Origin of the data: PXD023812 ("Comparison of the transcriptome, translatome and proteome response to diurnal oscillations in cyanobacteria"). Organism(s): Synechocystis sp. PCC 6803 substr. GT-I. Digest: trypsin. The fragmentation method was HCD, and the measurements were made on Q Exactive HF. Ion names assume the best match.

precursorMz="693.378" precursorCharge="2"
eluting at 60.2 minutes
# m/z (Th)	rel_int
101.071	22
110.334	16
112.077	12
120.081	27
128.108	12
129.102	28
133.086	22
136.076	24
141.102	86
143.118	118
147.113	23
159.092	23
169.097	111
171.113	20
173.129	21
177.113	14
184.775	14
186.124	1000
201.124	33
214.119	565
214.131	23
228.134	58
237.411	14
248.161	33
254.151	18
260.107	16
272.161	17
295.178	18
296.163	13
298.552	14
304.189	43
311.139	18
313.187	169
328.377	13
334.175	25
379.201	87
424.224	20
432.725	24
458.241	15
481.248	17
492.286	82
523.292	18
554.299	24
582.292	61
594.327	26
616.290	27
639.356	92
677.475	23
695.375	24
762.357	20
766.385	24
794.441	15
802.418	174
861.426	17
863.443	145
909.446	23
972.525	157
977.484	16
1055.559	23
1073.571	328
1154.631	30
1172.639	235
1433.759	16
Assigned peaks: 147.113 (y1 +K) | 248.161 (y2 +T) | 379.201 (y3 +M) | 492.286 (y4 +L) | 639.356 (y5 +F) | 802.418 (y6 +Y) | 972.525 (y8 +GI) | 1073.571 (y9 +T) | 1172.639 (y10 +V) | 214.119 (b2 +NV) | 313.187 (b3 +V) | 129.102 (y1-H2O) | 1055.559 (y9-H2O) | 1154.631 (y10-H2O) | 295.178 (b3-H2O) | 296.163 (b3-NH3) | 186.124 (a2) | 173.129 (int VT-CO) | 201.124 (int VT) | 254.151 (int TGI-H2O) | 272.161 (int TGI) | 311.139 (int YF) | 334.175 (int GIY) | 424.224 (int IYF) | 481.248 (int GIYF) | 120.081 (immonium F) | 136.076 (immonium Y)
Peptide call: NVVTGIYFLMTK (99%)
Mods: none; Elemental formula: C65H104N14O17S; Calculated mass: 1384.7425 Da; Intensity explained: 74%; Cleavages seen: 9 of 11; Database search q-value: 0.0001; Neutral mass: 1384.741 Da; Residues the ladder does not order: N1-V2, G5-I6
Looks chimeric with: GIGAGFMQVQLNPGWQFTK (3+, m/z 693.69): 171.113 (b2) | 228.134 (b3) | 523.292 (y4) | 762.357 (b8) | 766.385 (y6) | 861.426 (b9) | 863.443 (y7) | 977.484 (y8)